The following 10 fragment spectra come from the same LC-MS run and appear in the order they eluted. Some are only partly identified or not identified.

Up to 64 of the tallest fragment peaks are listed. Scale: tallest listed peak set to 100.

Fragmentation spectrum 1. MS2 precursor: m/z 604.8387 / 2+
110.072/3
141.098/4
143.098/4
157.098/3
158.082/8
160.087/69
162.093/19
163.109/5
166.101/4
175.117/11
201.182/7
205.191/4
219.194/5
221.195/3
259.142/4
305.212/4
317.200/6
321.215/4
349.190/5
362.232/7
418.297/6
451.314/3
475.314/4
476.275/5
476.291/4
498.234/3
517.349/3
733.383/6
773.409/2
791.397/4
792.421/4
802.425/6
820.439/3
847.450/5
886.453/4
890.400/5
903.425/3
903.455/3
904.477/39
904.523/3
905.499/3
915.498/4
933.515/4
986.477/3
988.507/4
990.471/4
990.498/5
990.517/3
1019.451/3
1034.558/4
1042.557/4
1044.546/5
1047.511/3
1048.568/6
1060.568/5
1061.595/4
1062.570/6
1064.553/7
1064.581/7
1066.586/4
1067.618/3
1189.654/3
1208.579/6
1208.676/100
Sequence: (+304.21)-GLEESITR
Confidence: likely
Explained peaks: 175.117 (y1 +R), 476.275 (y4 +SIT), 847.450 (y7 +LEE), 362.232 (b1 +(+304.21)-G), 475.314 (b2 +L), 820.439 (b5 +EES), 933.515 (b6 +I), 1034.558 (b7 +T), 259.142 (y2-17), 802.425 (b5-18), 915.498 (b6-18), 1208.676 (precursor), 305.212 (cleaved tag)

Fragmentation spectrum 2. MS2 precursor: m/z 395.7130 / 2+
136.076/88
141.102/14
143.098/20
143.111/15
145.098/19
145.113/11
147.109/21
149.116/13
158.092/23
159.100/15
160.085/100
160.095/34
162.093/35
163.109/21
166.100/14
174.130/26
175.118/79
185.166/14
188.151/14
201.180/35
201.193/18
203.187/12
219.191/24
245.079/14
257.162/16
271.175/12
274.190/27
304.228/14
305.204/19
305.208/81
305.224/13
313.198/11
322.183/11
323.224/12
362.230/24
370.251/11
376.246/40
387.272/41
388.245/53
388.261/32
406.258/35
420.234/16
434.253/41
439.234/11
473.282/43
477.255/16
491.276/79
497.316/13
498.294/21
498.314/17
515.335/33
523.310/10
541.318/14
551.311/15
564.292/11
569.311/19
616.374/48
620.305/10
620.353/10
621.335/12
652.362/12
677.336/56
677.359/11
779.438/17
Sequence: (+42.01)-AGVGAAFR
Confidence: unlikely
Explained peaks: 175.118 (y1 +R), 322.183 (y2 +F), 620.353 (y6), 158.092 (y1-17)

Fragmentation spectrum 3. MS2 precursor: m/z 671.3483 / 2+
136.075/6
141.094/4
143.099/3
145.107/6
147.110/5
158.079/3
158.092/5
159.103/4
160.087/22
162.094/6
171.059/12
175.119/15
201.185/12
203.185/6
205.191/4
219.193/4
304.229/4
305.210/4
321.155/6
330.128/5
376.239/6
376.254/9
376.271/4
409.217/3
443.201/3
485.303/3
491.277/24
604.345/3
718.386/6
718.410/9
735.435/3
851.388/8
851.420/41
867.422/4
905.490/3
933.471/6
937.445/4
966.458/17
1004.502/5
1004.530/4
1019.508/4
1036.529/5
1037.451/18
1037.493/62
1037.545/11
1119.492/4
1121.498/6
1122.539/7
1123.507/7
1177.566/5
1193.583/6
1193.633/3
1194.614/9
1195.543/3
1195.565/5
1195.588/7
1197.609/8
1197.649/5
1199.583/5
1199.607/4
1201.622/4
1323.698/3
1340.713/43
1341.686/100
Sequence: no peptide assigned

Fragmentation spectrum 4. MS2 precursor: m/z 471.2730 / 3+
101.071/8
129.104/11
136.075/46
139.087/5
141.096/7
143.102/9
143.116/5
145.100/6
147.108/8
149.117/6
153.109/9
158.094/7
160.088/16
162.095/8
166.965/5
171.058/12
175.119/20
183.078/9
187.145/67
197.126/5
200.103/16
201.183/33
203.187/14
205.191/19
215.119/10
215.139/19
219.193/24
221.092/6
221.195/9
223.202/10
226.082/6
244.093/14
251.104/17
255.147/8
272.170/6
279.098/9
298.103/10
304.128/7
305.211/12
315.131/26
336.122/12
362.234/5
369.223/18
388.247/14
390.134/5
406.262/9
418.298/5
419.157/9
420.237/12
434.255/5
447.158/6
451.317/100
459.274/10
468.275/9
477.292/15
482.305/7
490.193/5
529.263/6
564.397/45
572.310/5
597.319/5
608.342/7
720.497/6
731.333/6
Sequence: not identified

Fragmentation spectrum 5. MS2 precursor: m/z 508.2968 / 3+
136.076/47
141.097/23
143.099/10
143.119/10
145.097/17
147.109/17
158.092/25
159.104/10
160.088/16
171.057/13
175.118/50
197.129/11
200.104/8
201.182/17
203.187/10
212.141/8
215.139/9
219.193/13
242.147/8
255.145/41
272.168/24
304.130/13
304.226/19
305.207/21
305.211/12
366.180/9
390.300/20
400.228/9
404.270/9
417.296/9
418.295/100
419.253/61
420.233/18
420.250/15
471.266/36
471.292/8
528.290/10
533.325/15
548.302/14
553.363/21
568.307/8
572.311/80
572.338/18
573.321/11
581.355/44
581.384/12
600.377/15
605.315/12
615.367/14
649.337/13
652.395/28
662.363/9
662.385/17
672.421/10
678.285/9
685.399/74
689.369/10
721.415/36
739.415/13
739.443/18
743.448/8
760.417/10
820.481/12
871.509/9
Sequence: no peptide assigned

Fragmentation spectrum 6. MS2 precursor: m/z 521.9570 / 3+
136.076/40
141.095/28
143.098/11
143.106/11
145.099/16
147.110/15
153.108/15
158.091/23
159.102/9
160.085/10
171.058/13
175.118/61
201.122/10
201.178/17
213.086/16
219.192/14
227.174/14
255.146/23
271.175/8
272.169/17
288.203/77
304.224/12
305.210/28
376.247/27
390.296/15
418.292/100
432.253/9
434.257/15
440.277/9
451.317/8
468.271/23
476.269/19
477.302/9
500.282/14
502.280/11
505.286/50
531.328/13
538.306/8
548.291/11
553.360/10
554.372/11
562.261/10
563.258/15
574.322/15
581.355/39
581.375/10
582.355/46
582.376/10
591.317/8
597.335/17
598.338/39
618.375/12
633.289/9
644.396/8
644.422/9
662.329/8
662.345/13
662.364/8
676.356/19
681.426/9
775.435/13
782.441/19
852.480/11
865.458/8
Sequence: (+304.21)-ENQLLASLSER
Confidence: probable
Explained peaks: 175.118 (y1 +R), 591.317 (y5), 662.345 (y6 +A), 775.435 (y7 +L), 434.257 (b1 +(+304.21)-E), 548.291 (b2 +N), 676.356 (b3 +Q), 158.091 (y1-17), 500.282 (y9-17(2+)), 782.441 (precursor(2+))

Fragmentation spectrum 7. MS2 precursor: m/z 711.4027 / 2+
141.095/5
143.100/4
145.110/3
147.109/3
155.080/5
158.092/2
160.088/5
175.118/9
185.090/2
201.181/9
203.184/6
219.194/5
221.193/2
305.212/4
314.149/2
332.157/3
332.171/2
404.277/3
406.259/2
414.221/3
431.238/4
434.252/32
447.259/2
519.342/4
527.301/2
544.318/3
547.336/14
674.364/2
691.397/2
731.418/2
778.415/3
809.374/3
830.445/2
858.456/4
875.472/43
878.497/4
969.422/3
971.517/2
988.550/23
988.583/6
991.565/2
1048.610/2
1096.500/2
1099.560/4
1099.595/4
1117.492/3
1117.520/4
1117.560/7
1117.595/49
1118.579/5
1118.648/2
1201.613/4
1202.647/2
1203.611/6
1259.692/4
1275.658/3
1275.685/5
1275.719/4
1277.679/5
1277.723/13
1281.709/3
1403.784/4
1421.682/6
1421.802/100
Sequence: (+304.21)-EIMLSLQQR
Confidence: possible
Explained peaks: 175.118 (y1 +R), 431.238 (y3 +QQ), 544.318 (y4 +L), 875.472 (y7 +MLS), 988.550 (y8 +I), 434.252 (b1 +(+304.21)-E), 547.336 (b2 +I), 878.497 (b5 +MLS), 991.565 (b6 +L), 158.092 (y1-17), 858.456 (y7-17), 971.517 (y8-17), 406.259 (a1), 519.342 (a2), 1421.802 (precursor), 305.212 (cleaved tag)

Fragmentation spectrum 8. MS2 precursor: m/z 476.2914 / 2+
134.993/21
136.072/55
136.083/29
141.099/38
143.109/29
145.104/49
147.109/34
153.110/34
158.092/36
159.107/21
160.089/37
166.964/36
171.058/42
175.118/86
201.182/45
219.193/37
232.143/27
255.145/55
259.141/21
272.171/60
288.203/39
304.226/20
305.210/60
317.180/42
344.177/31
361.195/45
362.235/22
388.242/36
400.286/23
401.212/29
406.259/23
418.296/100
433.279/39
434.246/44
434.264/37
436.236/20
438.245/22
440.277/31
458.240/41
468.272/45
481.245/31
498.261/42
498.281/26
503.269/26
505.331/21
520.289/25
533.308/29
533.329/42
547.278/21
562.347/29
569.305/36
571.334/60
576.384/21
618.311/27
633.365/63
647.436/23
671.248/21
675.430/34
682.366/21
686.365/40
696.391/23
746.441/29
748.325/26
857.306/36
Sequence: not identified

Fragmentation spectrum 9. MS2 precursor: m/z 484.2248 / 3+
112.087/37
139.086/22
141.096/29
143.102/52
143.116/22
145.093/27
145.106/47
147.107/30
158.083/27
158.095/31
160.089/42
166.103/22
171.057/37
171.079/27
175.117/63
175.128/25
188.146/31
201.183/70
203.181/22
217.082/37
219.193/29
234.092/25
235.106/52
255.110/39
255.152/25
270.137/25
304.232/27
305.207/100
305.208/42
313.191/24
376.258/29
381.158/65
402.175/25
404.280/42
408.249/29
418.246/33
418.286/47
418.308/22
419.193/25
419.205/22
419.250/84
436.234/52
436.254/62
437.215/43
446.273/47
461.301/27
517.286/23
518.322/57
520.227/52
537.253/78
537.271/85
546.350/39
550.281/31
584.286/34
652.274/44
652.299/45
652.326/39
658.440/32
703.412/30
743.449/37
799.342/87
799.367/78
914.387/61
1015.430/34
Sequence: unassigned

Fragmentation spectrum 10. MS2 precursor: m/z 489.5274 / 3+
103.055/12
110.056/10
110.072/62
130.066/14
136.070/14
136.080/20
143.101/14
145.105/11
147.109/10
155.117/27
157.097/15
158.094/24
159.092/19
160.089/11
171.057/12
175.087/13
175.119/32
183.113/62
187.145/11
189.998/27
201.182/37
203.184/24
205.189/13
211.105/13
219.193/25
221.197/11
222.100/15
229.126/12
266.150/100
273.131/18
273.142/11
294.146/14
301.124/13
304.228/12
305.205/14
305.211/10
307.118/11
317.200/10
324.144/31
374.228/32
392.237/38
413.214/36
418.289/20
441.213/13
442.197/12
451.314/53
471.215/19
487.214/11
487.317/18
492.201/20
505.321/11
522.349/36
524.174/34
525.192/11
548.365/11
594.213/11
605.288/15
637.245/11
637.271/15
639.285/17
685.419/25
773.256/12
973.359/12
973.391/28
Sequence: no confident match

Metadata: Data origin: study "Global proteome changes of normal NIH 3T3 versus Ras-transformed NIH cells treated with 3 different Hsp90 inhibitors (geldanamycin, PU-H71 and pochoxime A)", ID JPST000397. Organism: Mus musculus. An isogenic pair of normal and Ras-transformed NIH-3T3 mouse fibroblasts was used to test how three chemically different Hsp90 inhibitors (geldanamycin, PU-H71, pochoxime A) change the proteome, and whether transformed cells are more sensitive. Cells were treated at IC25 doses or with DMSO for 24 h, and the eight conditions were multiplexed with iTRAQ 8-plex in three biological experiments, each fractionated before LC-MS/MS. Recorded for this sample: material: cultured fibroblast cells; time: 24 h treatment; medium: DMEM with 10% fetal bovine serum; mixed in run: normal NIH-3T3 and Ras-transformed NIH-3T3 cells treated with vehicle (DMSO), geldanamycin, PU-H71 or pochoxime A. The proteins underwent trypsin digestion. Acquisition was done on TripleTOF 5600.